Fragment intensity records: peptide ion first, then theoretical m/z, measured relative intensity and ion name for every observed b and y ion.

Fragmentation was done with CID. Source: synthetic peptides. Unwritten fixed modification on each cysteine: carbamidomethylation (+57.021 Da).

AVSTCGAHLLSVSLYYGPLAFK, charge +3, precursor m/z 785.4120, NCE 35
- 258.145 | 1 = b3
- 288.181 | 1 = y5^2
- 294.181 | 10 = y2
- 359.193 | 1 = b4
- 365.218 | 4 = y3
- 398.224 | 1 = y7^2
- 449.216 | 2 = b9^2
- 478.302 | 1 = y4
- 479.755 | 1 = y8^2
- 505.758 | 1 = b10^2
- 519.223 | 1 = b5
- 536.297 | 2 = y9^2
- 549.274 | 2 = b11^2
- 575.355 | 38 = y5
- 576.245 | 10 = b6
- 579.813 | 5 = y10^2
- 598.808 | 7 = b12^2
- 629.348 | 3 = y11^2
- 632.377 | 100 = y6
- 642.324 | 17 = b13^2
- 672.864 | 2 = y12^2
- 698.866 | 16 = b14^2
- 729.406 | 2 = y13^2
- 795.440 | 62 = y7
- 861.930 | 62 = b16^2
- 890.440 | 28 = b17^2
- 897.425 | 3 = b9
- 918.506 | 1 = y17^2
- 958.503 | 75 = y8
- 995.509 | 11 = b19^2
- 998.522 | 2 = y18^2
- 1010.509 | 6 = b10
- 1031.027 | 53 = b20^2
- 1049.046 | 2 = y19^2
- 1071.587 | 10 = y9
- 1092.562 | 4 = y20^2
- 1097.541 | 2 = b11
- 1104.562 | 21 = b21^2
- 1158.619 | 13 = y10
- 1196.609 | 12 = b12
- 1257.688 | 1 = y11
- 1283.641 | 2 = b13
- 1344.720 | 1 = y12
- 1396.725 | 1 = b14
- 1559.789 | 1 = b15
- 1779.873 | 1 = b17

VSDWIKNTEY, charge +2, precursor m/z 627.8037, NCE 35
- 182.081 | 12 = y1
- 187.108 | 2 = b2
- 302.135 | 10 = b3
- 311.124 | 4 = y2
- 365.200 | 1 = b6^2
- 384.200 | 1 = y6^2
- 412.171 | 2 = y3
- 422.222 | 1 = b7^2
- 488.214 | 23 = b4
- 526.214 | 6 = y4
- 534.753 | 3 = y8^2
- 537.267 | 86 = b9^2
- 578.269 | 3 = y9^2
- 601.298 | 47 = b5
- 654.309 | 63 = y5
- 729.393 | 5 = b6
- 767.393 | 38 = y6
- 843.436 | 6 = b7
- 944.484 | 24 = b8
- 953.473 | 15 = y7
- 1068.500 | 18 = y8
- 1073.526 | 100 = b9
- 1155.532 | 5 = y9

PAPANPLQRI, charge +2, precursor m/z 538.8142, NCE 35
- 169.097 | 3 = b2
- 266.150 | 1 = b3
- 288.203 | 1 = y2
- 313.703 | 1 = y5^2
- 337.187 | 2 = b4
- 370.724 | 1 = y6^2
- 406.243 | 1 = y7^2
- 416.262 | 1 = y3
- 451.230 | 3 = b5
- 454.769 | 100 = y8^2
- 473.267 | 4 = b9^2
- 490.288 | 6 = y9^2
- 529.346 | 3 = y4
- 548.283 | 1 = b6
- 626.398 | 16 = y5
- 661.367 | 1 = b7
- 740.441 | 9 = y6
- 789.425 | 1 = b8
- 811.478 | 2 = y7
- 908.531 | 15 = y8
- 945.526 | 1 = b9
- 979.568 | 1 = y9

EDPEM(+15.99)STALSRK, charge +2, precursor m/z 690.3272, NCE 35
- 245.077 | 1 = b2
- 303.214 | 1 = y2
- 342.130 | 1 = b3
- 390.246 | 2 = y3
- 455.245 | 1 = y8^2
- 471.172 | 1 = b4
- 503.330 | 1 = y4
- 519.766 | 1 = y9^2
- 568.292 | 100 = y10^2
- 574.367 | 2 = y5
- 617.274 | 1 = b11^2
- 618.208 | 1 = b5
- 625.806 | 3 = y11^2
- 675.415 | 1 = y6
- 705.240 | 1 = b6
- 762.447 | 3 = y7
- 806.287 | 1 = b7
- 877.324 | 1 = b8
- 909.482 | 2 = y8
- 990.408 | 1 = b9
- 1038.525 | 1 = y9
- 1077.440 | 1 = b10
- 1135.578 | 1 = y10
- 1233.542 | 1 = b11

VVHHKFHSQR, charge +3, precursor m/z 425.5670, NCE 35
- 152.092 | 3 = y2^2
- 199.144 | 4 = b2
- 264.138 | 8 = y4^2
- 301.182 | 2 = b5^2
- 303.178 | 2 = y2
- 336.203 | 18 = b3
- 374.716 | 6 = b6^2
- 390.210 | 14 = y3
- 401.720 | 7 = y6^2
- 443.246 | 10 = b7^2
- 470.249 | 55 = y7^2
- 473.262 | 3 = b4
- 527.268 | 7 = y4
- 538.779 | 100 = y8^2
- 588.313 | 5 = y9^2
- 601.357 | 1 = b5
- 674.337 | 4 = y5

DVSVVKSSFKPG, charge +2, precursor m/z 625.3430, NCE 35
- 215.103 | 5 = b2
- 301.187 | 5 = y3
- 302.135 | 5 = b3
- 358.203 | 1 = b7^2
- 375.711 | 1 = y7^2
- 401.203 | 10 = b4
- 425.245 | 1 = y8^2
- 448.255 | 2 = y4
- 474.779 | 5 = y9^2
- 500.271 | 12 = b5
- 518.295 | 34 = y10^2
- 535.287 | 5 = y5
- 539.301 | 5 = b10^2
- 567.830 | 45 = y11^2
- 587.827 | 33 = b11^2
- 628.366 | 1 = b6
- 715.398 | 6 = b7
- 750.414 | 23 = y7
- 802.430 | 6 = b8
- 849.483 | 27 = y8
- 948.551 | 4 = y9
- 949.499 | 20 = b9
- 1035.583 | 9 = y10
- 1077.594 | 100 = b10
- 1134.652 | 1 = y11

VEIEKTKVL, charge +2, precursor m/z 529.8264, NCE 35
- 229.118 | 41 = b2
- 231.170 | 11 = y2
- 294.708 | 1 = y5^2
- 300.174 | 1 = b5^2
- 342.202 | 7 = b3
- 359.229 | 4 = y6^2
- 359.265 | 4 = y3
- 414.745 | 6 = b7^2
- 415.771 | 63 = y7^2
- 460.313 | 7 = y4
- 464.279 | 100 = b8^2
- 471.245 | 16 = b4
- 480.292 | 18 = y8^2
- 588.408 | 14 = y5
- 599.340 | 4 = b5
- 700.388 | 17 = b6
- 717.451 | 24 = y6
- 828.483 | 26 = b7
- 830.535 | 51 = y7
- 927.551 | 6 = b8
- 959.577 | 3 = y8